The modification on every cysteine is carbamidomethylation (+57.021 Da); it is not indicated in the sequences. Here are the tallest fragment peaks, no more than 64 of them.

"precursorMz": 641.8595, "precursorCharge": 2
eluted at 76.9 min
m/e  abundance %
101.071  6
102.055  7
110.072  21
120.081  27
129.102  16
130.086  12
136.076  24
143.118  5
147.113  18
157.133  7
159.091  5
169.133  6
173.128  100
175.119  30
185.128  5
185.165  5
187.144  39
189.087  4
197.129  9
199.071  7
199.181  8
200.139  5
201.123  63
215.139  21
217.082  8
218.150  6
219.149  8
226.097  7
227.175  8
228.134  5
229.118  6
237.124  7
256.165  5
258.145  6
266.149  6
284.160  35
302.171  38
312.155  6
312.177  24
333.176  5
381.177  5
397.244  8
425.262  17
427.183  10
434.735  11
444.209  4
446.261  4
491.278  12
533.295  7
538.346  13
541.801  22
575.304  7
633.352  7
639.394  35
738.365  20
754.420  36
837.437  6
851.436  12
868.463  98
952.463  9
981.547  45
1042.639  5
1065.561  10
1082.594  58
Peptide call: SLTLNDTLLHR - 0.99
PTMs: none | Matched intensity: 74% | Bond coverage: 9 of 10 | Species: Homo sapiens
Assigned peaks: imm H at 110.072 | a2 at 173.128 | y1 at 175.119 | int LT-28 at 187.144 | int DT-28 at 189.087 | int LT-18 at 197.129 | int DT-18 at 199.071 | int LL-28 at 199.181 | int LN-28 at 200.139 | b2 at 201.123 | int LT at 215.139 | int DT at 217.082 | int LL at 227.175 | int LN at 228.134 | b3-18 at 284.160 | b3 at 302.171 | y2 at 312.177 | b4-18 at 397.244 | y3 at 425.262 | y7^2 at 434.735 | int TLND at 444.209 | y8^2 at 491.278 | y4 at 538.346 | y9^2 at 541.801 | y5 at 639.394 | y6 at 754.420 | y7-17 at 851.436 | y7 at 868.463 | y8 at 981.547 | y9-17 at 1065.561 | y9 at 1082.594

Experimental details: Sample organism: Homo sapiens. Fragmentation type: HCD.